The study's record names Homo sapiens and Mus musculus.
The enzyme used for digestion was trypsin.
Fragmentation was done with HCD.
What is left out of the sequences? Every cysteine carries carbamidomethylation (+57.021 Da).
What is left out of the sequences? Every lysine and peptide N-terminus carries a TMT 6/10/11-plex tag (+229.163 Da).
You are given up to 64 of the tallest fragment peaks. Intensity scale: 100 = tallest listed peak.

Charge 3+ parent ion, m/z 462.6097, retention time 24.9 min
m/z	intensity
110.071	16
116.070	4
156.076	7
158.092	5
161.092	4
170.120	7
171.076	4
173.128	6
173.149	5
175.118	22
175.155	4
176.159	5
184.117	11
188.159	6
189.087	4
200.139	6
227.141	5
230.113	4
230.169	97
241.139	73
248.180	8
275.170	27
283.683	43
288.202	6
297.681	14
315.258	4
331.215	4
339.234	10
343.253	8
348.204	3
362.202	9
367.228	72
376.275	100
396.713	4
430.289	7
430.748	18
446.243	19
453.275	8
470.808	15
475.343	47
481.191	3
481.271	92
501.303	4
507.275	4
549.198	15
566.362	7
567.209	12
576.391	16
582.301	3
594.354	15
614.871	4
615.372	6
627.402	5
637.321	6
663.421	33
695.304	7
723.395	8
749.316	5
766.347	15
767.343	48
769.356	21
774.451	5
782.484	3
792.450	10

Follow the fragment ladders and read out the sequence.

Precursor neutral mass is 1384.807 Da (m/z 462.6097, charge state 3+).

Starting from water plus a proton (19.018), the y series reads from the C-terminus:
y1 376.275: +357.257 = K(+229.16)
y2 475.343: +99.068 = V
y3 576.391: +101.048 = T
y4 663.421: +87.030 = S
Delta (MH+ - last y): 722.39 = a gap that this step does not resolve

We read the b series from the N-terminus, starting from a proton (1.007):
b1 367.228: +366.221 = H with the terminal +229.16
b2 481.271: +114.043 = N
b3 594.354: +113.083 = L/I
b4 723.395: +129.041 = E

Peptide: HNLESTVK | calculated mass: 1384.808 Da. The ladders do not distinguish L from I.

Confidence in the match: almost certain, 99%
Peak assignments:
110.071,immonium H
161.092,internal ST-CO
171.076,internal ST-H2O
184.117,b1 2+
189.087,internal ST
230.169,tag ion
241.139,b2 2+
297.681,b3 2+
339.234,a1
362.202,b4 2+
367.228,b1
376.275,y1
396.713,b5-H2O 2+
453.275,y6 2+
475.343,y2
481.271,b2
566.362,a3
576.391,y3
594.354,b3
663.421,y4
723.395,b4
774.451,y5-H2O